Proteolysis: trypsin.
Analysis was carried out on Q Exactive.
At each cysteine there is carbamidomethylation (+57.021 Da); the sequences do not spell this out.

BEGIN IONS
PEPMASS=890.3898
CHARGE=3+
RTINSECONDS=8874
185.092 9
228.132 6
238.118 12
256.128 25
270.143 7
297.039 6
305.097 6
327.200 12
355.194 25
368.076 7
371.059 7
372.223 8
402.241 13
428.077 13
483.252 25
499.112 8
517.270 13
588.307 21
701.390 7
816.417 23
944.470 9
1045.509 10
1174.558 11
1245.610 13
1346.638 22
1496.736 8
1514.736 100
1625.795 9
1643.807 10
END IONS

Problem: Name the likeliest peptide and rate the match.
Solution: (+42.01)-MMCGAPS(+79.97)AVQPATAETQDIADQVR
Reliability: good

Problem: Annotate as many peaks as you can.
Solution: 402.241 [y3+], 517.270 [y4+], 588.307 [y5+], 701.390 [y6+], 816.417 [y7+], 944.470 [y8+], 1045.509 [y9+], 1174.558 [y10+], 1245.610 [y11+], 1346.638 [y12+], 1514.736 [y14+], 305.097 [b2+], 1496.736 [y14-H2O+], 228.132 [int VQ], 270.143 [int PAT]

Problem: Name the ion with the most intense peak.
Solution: Ion y14+ is the peak at m/z 1514.736: the last 14 residues (PATAETQDIADQVR), charge 1+.